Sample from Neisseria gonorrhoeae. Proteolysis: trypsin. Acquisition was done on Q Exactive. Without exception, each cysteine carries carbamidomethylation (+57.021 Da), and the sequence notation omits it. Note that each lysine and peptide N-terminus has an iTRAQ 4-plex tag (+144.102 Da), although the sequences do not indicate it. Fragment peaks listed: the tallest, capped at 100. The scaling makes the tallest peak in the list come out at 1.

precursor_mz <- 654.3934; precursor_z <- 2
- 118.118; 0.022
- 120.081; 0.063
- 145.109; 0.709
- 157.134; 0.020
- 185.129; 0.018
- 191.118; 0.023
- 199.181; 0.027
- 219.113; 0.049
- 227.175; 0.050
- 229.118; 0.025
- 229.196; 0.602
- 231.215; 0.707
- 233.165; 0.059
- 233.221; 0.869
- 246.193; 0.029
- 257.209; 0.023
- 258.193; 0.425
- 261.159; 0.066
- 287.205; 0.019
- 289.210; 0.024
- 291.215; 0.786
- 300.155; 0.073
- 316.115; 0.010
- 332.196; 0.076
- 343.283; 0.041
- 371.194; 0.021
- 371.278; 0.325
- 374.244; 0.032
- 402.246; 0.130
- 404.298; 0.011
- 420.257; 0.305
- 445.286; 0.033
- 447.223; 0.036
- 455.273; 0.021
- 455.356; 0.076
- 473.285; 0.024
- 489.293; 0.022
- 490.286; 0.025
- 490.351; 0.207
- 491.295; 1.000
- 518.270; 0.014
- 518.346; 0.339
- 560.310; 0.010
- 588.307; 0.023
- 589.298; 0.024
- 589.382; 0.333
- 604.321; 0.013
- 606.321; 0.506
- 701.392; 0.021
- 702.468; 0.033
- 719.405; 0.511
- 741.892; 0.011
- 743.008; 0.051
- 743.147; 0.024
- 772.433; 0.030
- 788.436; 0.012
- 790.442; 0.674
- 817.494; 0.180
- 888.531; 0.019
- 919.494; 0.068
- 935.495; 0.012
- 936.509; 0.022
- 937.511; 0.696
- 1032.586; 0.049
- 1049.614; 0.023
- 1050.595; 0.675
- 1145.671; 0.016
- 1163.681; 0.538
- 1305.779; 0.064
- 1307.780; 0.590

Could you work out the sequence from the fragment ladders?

Precursor at m/z 654.3934 and 2+, hence neutral mass 1306.772 Da.

From the C-terminus, the y series, with water plus one proton (19.018) as its origin:
y1 291.215: +272.197 = K(+144.10)
y2 420.257: +129.042 = E
y3 491.295: +71.038 = A
y4 606.321: +115.026 = D
y5 719.405: +113.084 = L/I
y6 790.442: +71.037 = A
y7 937.511: +147.069 = F
y8 1050.595: +113.084 = L/I
What remains between the final y ion and the whole peptide (MH+)? 257.18 = L/I with the terminal +144.10

b ions read from the N-terminal end; the starting point is a proton (1.007):
b1 258.193: +257.186 = L/I with the terminal +144.10
b2 371.278: +113.085 = L/I
b3 518.346: +147.068 = F
b4 589.382: +71.036 = A
b5 702.468: +113.086 = L/I
b6 817.494: +115.026 = D
b7 888.531: +71.037 = A
Delta (MH+ - H2O - last b): 401.24 = perhaps E + K(+144.10) (order unknown)

ILFALDAEK is the matched peptide, and its calculated mass is 1306.774 Da. Note that the steps do not separate L from I.

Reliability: 99%
Fragment matches: 291.215 -> y1 +K; 420.257 -> y2 +E; 491.295 -> y3 +A; 606.321 -> y4 +D; 719.405 -> y5 +L; 790.442 -> y6 +A; 937.511 -> y7 +F; 1050.595 -> y8 +L; 258.193 -> b1 +I; 371.278 -> b2 +L; 518.346 -> b3 +F; 589.382 -> b4 +A; 702.468 -> b5 +L; 817.494 -> b6 +D; 888.531 -> b7 +A; 402.246 -> y2-H2O; 473.285 -> y3-H2O; 588.307 -> y4-H2O; 589.298 -> y4-NH3; 701.392 -> y5-H2O; 772.433 -> y6-H2O; 919.494 -> y7-H2O; 1032.586 -> y8-H2O; 343.283 -> a2; 490.351 -> a3; 1307.780 -> p; 157.134 -> AL-CO internal; 185.129 -> AL internal; 191.118 -> FA-CO internal; 219.113 -> FA internal; 229.118 -> LD internal; 233.165 -> LF-CO internal; 261.159 -> LF internal; 300.155 -> ALD internal; 316.115 -> DAE internal; 332.196 -> LFA internal; 371.194 -> ALDA internal; 447.223 -> FALD internal; 120.081 -> imm. F; 145.109 -> tag ion